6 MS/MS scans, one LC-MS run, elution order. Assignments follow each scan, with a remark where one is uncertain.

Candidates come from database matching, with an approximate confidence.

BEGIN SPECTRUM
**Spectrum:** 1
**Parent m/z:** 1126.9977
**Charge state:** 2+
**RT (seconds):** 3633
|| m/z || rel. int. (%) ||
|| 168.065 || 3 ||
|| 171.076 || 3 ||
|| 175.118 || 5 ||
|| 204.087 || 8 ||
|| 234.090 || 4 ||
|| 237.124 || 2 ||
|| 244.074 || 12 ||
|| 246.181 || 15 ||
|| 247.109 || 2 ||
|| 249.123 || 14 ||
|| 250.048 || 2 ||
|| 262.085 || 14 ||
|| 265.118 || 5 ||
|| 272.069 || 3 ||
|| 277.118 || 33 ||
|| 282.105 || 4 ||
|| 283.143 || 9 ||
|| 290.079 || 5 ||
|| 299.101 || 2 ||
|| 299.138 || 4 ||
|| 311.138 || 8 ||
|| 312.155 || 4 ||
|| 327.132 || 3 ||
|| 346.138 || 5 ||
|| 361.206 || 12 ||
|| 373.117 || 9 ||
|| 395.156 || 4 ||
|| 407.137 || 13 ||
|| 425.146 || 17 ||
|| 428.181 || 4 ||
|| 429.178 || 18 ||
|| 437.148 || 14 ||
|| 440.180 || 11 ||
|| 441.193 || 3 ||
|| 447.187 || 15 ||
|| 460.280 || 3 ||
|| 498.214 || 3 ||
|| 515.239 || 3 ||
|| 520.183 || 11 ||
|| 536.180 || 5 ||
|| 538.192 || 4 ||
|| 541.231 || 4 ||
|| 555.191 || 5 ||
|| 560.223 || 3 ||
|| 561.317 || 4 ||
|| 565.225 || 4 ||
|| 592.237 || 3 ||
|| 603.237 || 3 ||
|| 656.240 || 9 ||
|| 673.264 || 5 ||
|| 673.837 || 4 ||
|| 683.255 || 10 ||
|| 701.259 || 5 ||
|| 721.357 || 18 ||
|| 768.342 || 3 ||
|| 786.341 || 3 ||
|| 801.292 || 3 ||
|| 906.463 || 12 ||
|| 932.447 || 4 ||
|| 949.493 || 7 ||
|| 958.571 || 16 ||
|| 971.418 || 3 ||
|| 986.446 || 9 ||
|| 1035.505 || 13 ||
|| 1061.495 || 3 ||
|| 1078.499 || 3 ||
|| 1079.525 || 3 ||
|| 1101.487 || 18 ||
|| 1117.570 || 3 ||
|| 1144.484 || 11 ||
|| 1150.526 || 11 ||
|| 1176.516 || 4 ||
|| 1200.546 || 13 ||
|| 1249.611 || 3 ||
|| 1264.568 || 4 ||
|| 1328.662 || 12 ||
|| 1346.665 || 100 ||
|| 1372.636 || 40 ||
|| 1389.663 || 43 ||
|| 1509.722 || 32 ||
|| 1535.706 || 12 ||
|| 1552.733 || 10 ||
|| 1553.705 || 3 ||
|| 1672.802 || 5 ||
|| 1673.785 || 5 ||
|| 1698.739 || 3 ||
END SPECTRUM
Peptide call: not identified

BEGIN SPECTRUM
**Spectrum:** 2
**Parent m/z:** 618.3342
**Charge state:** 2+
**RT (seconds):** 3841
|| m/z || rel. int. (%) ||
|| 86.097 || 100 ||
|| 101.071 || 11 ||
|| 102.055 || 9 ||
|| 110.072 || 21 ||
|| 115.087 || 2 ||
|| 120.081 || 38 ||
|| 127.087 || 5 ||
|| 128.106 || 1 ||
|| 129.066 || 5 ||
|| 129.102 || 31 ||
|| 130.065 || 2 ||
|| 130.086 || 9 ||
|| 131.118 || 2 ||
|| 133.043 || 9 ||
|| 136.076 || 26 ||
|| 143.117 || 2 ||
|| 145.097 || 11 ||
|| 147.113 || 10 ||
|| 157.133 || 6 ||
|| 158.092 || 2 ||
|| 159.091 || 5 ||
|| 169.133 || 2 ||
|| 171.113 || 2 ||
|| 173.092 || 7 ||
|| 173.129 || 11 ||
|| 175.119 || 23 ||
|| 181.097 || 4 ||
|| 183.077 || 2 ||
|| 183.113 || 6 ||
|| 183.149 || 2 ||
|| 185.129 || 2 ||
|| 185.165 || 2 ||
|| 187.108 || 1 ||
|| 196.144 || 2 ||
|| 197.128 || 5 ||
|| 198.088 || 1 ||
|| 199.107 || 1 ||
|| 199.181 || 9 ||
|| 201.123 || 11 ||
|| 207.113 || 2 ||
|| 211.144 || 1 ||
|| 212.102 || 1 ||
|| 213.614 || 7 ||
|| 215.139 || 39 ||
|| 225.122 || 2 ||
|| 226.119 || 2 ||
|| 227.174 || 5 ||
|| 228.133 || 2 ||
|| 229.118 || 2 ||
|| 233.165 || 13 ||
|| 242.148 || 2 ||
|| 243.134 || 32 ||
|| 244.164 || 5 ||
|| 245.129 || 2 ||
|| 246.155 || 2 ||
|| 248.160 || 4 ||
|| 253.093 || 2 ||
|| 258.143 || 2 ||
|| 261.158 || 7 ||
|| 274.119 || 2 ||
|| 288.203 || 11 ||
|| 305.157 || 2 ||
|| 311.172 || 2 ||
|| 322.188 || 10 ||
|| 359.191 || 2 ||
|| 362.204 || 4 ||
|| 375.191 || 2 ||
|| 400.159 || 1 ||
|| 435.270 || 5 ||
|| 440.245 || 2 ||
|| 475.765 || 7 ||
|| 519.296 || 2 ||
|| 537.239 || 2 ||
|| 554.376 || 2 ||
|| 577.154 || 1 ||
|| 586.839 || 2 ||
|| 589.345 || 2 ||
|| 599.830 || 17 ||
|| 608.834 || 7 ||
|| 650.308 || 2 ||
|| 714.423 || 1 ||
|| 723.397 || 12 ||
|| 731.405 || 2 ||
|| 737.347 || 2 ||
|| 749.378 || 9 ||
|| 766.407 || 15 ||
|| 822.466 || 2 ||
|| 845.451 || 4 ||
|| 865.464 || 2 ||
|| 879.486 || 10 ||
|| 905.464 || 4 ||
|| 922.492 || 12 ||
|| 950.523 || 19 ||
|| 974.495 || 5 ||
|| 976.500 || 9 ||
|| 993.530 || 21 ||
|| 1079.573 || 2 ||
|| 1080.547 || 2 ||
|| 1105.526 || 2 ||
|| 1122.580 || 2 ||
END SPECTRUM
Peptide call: unidentified

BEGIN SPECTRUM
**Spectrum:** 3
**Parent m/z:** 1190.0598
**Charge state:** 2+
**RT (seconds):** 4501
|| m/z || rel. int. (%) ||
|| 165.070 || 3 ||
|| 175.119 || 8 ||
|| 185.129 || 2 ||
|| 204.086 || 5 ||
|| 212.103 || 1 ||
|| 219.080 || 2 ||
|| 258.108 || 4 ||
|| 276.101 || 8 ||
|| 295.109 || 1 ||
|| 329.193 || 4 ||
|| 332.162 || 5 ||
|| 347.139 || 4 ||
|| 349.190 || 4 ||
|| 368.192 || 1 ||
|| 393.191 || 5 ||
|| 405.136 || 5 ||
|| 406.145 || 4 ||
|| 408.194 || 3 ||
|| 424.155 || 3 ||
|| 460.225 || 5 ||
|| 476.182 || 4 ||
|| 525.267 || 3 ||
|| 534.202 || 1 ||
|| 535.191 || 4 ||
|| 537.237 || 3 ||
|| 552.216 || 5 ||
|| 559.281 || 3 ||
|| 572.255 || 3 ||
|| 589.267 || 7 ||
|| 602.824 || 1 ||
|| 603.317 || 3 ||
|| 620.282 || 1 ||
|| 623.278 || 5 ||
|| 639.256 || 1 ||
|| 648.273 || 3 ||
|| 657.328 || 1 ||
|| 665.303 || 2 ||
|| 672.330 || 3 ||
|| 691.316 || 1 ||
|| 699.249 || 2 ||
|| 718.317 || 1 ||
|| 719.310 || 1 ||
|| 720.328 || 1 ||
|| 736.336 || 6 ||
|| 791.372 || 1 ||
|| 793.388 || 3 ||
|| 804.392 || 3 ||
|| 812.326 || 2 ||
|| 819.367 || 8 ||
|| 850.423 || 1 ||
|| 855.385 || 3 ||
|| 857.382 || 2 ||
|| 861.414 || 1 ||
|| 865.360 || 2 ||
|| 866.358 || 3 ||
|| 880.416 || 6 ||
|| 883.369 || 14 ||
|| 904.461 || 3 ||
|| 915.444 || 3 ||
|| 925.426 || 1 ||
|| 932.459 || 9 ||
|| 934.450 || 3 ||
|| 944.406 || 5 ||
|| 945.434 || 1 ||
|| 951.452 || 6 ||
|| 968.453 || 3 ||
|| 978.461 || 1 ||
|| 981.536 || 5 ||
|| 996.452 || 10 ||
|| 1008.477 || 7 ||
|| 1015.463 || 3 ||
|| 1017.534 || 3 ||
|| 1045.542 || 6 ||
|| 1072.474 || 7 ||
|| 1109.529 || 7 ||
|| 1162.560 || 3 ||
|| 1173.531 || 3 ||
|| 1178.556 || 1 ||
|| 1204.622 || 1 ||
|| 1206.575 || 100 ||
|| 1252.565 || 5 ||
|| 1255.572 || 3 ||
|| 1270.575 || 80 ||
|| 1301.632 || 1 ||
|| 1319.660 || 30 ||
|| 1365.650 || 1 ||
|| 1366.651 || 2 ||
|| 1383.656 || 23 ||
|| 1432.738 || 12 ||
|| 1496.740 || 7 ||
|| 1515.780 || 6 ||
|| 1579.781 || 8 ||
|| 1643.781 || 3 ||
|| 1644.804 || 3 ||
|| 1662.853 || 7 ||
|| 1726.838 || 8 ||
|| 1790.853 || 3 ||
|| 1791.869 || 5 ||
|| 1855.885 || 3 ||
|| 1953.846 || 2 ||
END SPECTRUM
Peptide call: LAMQEFM[Dioxidation]ILPTGASSFTEAM[Oxidation]R, probability 0.85; else LAM[Dioxidation]QEFMILPTGASSFTEAM[Oxidation]R, probability 0.05
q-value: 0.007
Taxon: Dreissena polymorpha
Annotation, taking the likeliest candidate:
175.12	y1
393.19	y3
623.28	y5
857.38	y7
944.41	y8
1015.46	y9
1072.47	y10
1173.53	y11
1270.58	y12
1383.66	y13
1496.74	y14
968.45	y17++
185.13	b2
720.33	b6
883.37	b7
996.45	b8
1109.53	b9
1206.58	b10
329.19	y3-CH4SO
559.28	y5-CH4SO
793.39	y7-CH4SO
880.42	y8-CH4SO
951.45	y9-CH4SO
1008.48	y10-CH4SO
1252.57	y12-H2O
1319.66	y13-CH4SO
1365.65	y13-H2O
1366.65	y13-NH3
1432.74	y14-CH4SO
865.36	b7-H2O
866.36	b7-NH3
978.46	b8-H2O
219.08	int. AM[Oxidation]
258.11	int. QE

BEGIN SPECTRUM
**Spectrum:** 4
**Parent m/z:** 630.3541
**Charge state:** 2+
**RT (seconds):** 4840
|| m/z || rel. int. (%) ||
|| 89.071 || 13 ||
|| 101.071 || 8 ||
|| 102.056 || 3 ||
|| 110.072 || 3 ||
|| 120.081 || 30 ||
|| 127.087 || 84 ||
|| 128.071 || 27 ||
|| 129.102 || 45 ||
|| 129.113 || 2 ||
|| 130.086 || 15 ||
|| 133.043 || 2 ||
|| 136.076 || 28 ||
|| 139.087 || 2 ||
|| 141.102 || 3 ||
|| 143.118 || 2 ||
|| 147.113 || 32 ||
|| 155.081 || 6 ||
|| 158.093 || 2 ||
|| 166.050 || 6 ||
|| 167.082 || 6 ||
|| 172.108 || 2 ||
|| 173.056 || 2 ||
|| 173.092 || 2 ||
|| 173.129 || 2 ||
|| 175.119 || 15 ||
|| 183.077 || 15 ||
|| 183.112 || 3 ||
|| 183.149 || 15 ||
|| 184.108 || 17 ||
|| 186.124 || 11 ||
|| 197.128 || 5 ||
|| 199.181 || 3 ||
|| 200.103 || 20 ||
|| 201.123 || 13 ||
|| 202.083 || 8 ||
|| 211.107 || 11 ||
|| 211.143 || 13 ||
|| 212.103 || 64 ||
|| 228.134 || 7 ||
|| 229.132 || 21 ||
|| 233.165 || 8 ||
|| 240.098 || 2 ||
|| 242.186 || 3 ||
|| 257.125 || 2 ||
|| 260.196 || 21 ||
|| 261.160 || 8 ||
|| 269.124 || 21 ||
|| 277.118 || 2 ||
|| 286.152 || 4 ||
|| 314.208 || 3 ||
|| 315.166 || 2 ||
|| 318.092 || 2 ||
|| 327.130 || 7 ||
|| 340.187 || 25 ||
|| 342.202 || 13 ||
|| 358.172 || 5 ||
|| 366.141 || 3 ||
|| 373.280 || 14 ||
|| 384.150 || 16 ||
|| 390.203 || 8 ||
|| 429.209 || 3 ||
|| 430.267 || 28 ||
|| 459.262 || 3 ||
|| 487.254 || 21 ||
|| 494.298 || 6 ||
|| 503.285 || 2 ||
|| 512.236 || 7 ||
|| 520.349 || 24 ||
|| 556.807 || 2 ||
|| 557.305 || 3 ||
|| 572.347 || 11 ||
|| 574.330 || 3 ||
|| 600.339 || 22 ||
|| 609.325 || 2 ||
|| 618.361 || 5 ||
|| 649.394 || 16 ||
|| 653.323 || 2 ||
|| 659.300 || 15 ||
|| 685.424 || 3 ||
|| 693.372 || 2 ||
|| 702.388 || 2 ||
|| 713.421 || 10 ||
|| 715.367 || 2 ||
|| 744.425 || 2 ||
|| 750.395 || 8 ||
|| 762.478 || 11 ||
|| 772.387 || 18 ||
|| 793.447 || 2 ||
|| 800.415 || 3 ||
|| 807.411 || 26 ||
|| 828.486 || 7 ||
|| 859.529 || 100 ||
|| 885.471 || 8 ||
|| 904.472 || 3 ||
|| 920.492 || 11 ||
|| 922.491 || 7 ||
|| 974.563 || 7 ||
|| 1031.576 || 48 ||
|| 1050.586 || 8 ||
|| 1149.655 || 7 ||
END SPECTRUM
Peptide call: GK[Carbamyl]GDPLEFLLK, probability 0.90
Taxon: Dreissena polymorpha
Annotation:
147.11	y1
260.20	y2
373.28	y3
520.35	y4
649.39	y5
762.48	y6
859.53	y7
430.27	y7++
974.56	y8
1031.58	y9
229.13	b2
286.15	b3
557.31	b10++
129.10	y1-H2O
130.09	y1-NH3
242.19	y2-H2O
212.10	b2-NH3
269.12	b3-NH3
384.15	b4-NH3
340.19	int. PLE
390.20	int. LEF
487.25	int. PLEF
503.29	int. LEFL
600.34	int. PLEFL
713.42	int. PLEFLL
102.06	Imm-E
120.08	Imm-F

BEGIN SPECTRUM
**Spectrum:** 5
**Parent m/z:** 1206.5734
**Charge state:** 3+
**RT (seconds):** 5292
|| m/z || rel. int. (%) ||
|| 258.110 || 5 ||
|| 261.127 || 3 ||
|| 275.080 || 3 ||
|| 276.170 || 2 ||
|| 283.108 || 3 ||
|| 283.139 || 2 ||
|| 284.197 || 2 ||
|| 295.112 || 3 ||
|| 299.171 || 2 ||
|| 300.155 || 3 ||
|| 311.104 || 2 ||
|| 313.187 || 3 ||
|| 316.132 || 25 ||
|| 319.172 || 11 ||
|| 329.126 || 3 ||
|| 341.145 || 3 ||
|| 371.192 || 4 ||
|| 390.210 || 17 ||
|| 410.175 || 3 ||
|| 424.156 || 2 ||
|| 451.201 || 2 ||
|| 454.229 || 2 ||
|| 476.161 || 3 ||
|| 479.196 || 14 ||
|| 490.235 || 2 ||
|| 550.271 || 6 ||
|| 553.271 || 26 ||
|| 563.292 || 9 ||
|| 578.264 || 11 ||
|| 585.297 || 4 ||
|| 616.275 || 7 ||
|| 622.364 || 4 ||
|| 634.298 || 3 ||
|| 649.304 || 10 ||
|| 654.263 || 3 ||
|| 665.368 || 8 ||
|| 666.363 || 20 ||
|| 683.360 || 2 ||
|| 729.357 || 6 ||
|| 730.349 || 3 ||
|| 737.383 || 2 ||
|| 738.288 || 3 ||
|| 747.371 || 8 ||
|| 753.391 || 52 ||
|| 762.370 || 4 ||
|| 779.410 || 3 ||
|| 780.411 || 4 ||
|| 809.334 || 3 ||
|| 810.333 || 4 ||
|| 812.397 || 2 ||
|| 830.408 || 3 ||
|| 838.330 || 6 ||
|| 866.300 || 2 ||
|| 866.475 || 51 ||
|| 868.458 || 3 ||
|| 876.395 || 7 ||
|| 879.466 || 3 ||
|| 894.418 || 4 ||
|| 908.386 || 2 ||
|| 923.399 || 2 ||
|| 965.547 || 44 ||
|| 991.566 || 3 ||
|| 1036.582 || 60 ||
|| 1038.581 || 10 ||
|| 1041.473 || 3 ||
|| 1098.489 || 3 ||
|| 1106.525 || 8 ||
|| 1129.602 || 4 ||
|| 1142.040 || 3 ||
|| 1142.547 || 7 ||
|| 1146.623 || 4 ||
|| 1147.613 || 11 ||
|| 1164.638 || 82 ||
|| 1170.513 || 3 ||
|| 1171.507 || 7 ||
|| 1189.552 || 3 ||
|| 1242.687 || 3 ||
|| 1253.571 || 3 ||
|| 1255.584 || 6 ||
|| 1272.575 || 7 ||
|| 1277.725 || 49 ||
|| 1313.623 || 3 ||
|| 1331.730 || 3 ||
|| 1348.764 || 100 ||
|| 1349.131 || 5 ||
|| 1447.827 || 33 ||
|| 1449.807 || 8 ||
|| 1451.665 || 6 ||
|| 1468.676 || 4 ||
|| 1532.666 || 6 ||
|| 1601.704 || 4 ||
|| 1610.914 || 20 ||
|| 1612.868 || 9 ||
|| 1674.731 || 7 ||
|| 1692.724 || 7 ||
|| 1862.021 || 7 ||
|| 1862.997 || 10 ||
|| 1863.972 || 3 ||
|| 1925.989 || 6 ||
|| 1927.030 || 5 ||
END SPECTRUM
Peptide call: EKMTQIM[Dioxidation]FETFNC[Carbamidomethyl]PAM[Oxidation]YVAIQAVLSLYASGR, probability 0.80; else EKM[Dioxidation]TQIMFETFNC[Carbamidomethyl]PAM[Oxidation]YVAIQAVLSLYASGR, probability 0.10
Annotation, taking the likeliest candidate:
319.17	y3
390.21	y4
553.27	y5
666.36	y6
753.39	y7
866.48	y8
965.55	y9
1036.58	y10
1164.64	y11
1277.73	y12
1348.76	y13
1447.83	y14
1610.91	y15
879.47	y16++
1925.99	y18
490.24	b4
894.42	b7
1041.47	b8
1170.51	b9
1532.67	b12
1692.72	b13
1146.62	y11-H2O
1147.61	y11-NH3
1331.73	y13-NH3
1862.02	y18-CH4SO
876.40	b7-H2O
1253.57	b10-H2O
838.33	b13-NH3++
275.08	int. NC[Carbamidomethyl]
284.20	int. VAI
299.17	int. QAV
311.10	int. M[Dioxidation]F
313.19	int. AIQ
316.13	int. PAM[Oxidation]
329.13	int. C[Carbamidomethyl]PA
410.18	int. M[Oxidation]YV
476.16	int. C[Carbamidomethyl]PAM[Oxidation]
479.20	int. PAM[Oxidation]Y
578.26	int. PAM[Oxidation]YV
649.30	int. PAM[Oxidation]YVA

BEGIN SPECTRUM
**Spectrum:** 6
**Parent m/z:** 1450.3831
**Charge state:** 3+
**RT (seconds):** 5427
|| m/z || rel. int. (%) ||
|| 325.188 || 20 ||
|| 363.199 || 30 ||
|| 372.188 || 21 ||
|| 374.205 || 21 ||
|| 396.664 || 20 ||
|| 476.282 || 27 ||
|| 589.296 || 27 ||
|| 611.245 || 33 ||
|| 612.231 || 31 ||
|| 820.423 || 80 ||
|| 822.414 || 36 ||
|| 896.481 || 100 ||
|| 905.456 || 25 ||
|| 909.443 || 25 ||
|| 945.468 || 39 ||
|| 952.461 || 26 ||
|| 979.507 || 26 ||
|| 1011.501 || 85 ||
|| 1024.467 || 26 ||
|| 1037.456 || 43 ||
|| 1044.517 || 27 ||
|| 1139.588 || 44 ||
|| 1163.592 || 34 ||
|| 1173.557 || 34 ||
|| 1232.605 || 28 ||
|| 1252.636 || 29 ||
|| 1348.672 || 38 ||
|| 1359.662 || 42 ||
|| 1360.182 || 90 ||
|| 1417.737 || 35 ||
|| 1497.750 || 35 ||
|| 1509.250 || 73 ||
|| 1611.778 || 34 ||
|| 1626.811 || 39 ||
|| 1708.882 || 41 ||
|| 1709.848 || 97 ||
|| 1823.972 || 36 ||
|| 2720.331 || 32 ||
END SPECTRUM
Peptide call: QQEQDPTNLYIANLPLYFSEQN[Deamidated]LENMLKDYGTVISTR isolated at M+2, probability 0.35; else QQEQDPTNLYIAN[Deamidated]LPLYFSEQNLENMLKDYGTVISTR isolated at M+2, probability 0.30; else QQEQDPTNLYIANLPLYFSEQ[Deamidated]NLENMLKDYGTVISTR isolated at M+2, probability 0.15
Annotation, taking the likeliest candidate:
363.20	y3
476.28	y4
896.48	y8
1011.50	y9
1139.59	y10
1497.75	y13
1626.81	y14
1173.56	y20++
1360.18	y23++
1509.25	y26++
611.25	b5-H2O
612.23	b5-NH3
1037.46	b9-NH3
1611.78	b14-NH3
325.19	int. NLP
374.21	int. PLY
589.30	int. PTNLY

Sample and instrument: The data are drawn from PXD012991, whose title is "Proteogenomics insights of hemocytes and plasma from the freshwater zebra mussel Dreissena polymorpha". organism=Dreissena polymorpha. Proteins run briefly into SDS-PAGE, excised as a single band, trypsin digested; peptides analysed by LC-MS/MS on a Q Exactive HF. Protease: trypsin.